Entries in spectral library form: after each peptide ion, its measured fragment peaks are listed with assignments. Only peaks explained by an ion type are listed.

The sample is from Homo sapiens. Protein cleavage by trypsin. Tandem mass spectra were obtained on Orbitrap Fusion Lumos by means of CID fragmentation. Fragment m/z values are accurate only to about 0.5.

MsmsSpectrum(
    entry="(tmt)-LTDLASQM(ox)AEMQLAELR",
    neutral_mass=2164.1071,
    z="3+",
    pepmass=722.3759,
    mz=np.array([288.20, 343.31, 417.26, 488.33, 553.33, 588.91, 601.41, 644.30, 653.32, 668.43, 743.40, 783.04, 830.53, 839.52, 860.44, 874.97, 939.59, 958.58, 989.51, 995.97, 1060.57]),
    ab=np.array([13, 8, 37, 20, 34, 9, 16, 10, 21, 6, 28, 12, 12, 100, 20, 81, 39, 12, 9, 14, 11]),
    annotation=["y2", "b1", "y3", "y4", "b8(2+)", "b9(2+)", "y5", "b10-H2O(2+)", "b10(2+)", "y11(2+)", "b5", "b12(2+)", "b6", "b13(2+)", "y7", "b14(2+)", "b15(2+)", "b7", "y8", "b16(2+)", "y9"]
)
Confidence: confident

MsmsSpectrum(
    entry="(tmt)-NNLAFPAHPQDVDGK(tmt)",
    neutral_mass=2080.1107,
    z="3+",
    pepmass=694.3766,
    mz=np.array([433.30, 434.31, 494.46, 548.16, 553.89, 571.45, 642.45, 643.38, 646.66, 647.37, 648.36, 660.68, 718.07, 762.44, 763.40, 767.71, 789.52, 790.50, 825.17, 890.52, 957.56, 958.57, 987.57, 988.58, 1094.58, 1095.61]),
    ab=np.array([45, 9, 69, 77, 15, 6, 24, 6, 15, 39, 8, 15, 32, 29, 10, 20, 49, 23, 48, 6, 48, 26, 100, 44, 51, 32]),
    annotation=["y2", "y2 13C", "y7(2+)", "b8(2+) or y3", "y8-H2O(2+)", "b3", "b4", "b4 13C", "y10(2+)", "y4", "y4 13C", "b10(2+)", "b11(2+)", "y5", "y5 13C", "b12(2+)", "b5", "b5 13C", "b13(2+)", "y6", "b7", "b7 13C", "y7", "y7 13C", "b8", "b8 13C"]
)
Confidence: confident

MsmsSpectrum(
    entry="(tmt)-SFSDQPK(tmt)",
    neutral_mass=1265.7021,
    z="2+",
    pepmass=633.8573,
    mz=np.array([317.24, 376.32, 473.38, 551.32, 583.43, 584.38, 601.42, 602.34, 625.06, 666.34, 716.35, 794.41, 803.40, 891.48, 950.55]),
    ab=np.array([6, 30, 34, 10, 19, 38, 50, 7, 71, 100, 5, 34, 11, 8, 14]),
    annotation=["b1", "y1", "y2", "b3", "y3-H2O", "y3-NH3", "y3", "y3 13C", "precursor-H2O(2+)", "b4", "y4", "b5", "y5", "b6", "y6"]
)
Confidence: confident

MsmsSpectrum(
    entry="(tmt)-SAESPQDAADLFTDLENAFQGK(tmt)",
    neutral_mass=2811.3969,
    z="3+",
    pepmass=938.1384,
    mz=np.array([376.30, 433.27, 517.37, 544.31, 561.46, 604.31, 657.91, 691.37, 708.44, 709.48, 731.43, 779.42, 893.50, 894.53, 1022.53, 1053.28, 1086.57, 1087.45, 1190.75, 1201.45, 1219.43, 1314.66, 1315.66, 1351.71, 1461.75, 1462.65]),
    ab=np.array([8, 21, 10, 10, 15, 5, 13, 5, 24, 9, 11, 11, 19, 6, 8, 100, 10, 7, 8, 5, 24, 12, 7, 5, 11, 6]),
    annotation=["y1", "y2", "b3", "y3-NH3", "y3", "b4", "b11(2+)", "y4-NH3", "y4", "y4 13C", "b12(2+)", "y5", "y6", "y6 13C", "y7", "b18(2+)", "b9", "b9 13C", "b20(2+)", "b10", "b21(2+)", "b11", "b11 13C", "y10", "b12", "b12 13C"]
)
Confidence: confident